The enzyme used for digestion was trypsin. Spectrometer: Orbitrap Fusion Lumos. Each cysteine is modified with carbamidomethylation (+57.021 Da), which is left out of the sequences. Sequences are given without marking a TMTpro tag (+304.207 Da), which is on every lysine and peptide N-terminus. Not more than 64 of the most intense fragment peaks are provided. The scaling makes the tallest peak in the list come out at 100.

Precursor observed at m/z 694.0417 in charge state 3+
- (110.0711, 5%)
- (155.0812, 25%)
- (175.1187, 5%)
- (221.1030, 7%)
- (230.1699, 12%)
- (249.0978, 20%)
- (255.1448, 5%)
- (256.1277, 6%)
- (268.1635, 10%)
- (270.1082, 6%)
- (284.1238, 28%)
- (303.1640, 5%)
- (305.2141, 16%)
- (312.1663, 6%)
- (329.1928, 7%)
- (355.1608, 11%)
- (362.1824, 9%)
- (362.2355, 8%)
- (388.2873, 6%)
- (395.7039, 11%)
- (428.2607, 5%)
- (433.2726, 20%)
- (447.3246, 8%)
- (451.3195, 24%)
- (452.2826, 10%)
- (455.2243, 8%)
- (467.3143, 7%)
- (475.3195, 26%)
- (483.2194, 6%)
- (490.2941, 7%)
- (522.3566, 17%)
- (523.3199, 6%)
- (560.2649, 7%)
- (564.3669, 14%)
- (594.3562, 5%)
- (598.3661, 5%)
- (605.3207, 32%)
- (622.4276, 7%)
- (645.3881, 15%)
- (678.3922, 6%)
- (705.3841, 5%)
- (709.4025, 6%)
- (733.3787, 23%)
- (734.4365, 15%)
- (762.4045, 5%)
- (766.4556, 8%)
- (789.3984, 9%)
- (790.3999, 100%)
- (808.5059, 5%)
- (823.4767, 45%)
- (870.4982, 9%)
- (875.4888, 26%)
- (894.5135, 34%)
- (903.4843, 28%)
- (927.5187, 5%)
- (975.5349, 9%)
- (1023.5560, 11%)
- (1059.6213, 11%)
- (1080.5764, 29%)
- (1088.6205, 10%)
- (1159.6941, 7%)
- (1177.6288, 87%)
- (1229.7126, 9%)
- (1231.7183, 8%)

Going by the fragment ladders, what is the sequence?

Precursor record: m/z 694.0417 | charge 3+ | neutral mass 2079.103 Da.

Reading from the C-terminal end, the y series starts at water plus a proton (19.018):
y1 175.1187: +156.1009 = R
y3 329.1928: +154.0741 = a gap (could be G + P, in either order)
y4 428.2607: +99.0679 = V
y6 598.3661: +170.1054 = a gap (could be A + V, or G + L/I, in either order)
y8 766.4556: +168.0895 = a gap (could be A + P, in either order)
y9 823.4767: +57.0211 = G
y10 894.5135: +71.0368 = A
y11 1023.5560: +129.0425 = E
y12 1080.5764: +57.0204 = G
y13 1177.6288: +97.0524 = P
Last y ion to MH+: 902.48 = an unassigned stretch

b series read N-terminus first; origin at a proton (1.007):
b1 433.2726: +432.2653 = Q with the terminal +304.21
b2 490.2941: +57.0215 = G
b3 605.3207: +115.0266 = D
b4 733.3787: +128.0580 = Q
b5 790.3999: +57.0212 = G
b6 903.4843: +113.0844 = L/I

The steps fix QGDQGLPGEAG<168.0895><170.1054>V<154.0741>R, where a mass stands for residues that they leave open. I and L are not distinguished.

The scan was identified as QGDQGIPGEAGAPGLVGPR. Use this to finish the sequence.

168.0895: AP, 168.090 by calculation
170.1054: GL, 170.106 by calculation
154.0741: GP, 154.074 by calculation
Peptide mass: 2079.103 Da (calculated).

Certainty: 0.99
Fragment matches:
175.1187,y1
329.1928,y3
428.2607,y4
598.3661,y6
766.4556,y8
823.4767,y9
894.5135,y10
1023.5560,y11
1080.5764,y12
1177.6288,y13
433.2726,b1
490.2941,b2
605.3207,b3
733.3787,b4
790.3999,b5
903.4843,b6
255.1448,y2-NH3
312.1663,y3-NH3
678.3922,y7-NH3
705.3841,a4
762.4045,a5
875.4888,a6
155.0812,internal PG
268.1635,internal GIP
284.1238,internal PGE
355.1608,internal PGEA
483.2194,internal PGEAGA
305.2141,whole tag